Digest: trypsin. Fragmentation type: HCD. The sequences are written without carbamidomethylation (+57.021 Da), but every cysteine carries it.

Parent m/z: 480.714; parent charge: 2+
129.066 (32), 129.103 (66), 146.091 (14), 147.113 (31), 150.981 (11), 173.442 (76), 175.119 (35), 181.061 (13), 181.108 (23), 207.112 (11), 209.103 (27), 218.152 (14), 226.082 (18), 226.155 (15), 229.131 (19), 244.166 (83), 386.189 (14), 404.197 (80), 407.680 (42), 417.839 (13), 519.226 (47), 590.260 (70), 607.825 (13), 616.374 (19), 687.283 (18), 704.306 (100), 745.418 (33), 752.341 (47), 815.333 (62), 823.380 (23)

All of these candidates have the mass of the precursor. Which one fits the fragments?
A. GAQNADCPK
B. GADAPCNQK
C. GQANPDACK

Answer: A
The b and y ions that match come to 7 for A, 2 for B and 3 for C.

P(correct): 0.99
Marked peaks:
b2 129.066
y1-18 129.103
y1 147.113
y2-18 226.155
a3 229.131
y2 244.166
y3-18 386.189
y3 404.197
y7-18^2 407.680
y4 519.226
y5 590.260
y6-17 687.283
y6 704.306
y7-17 815.333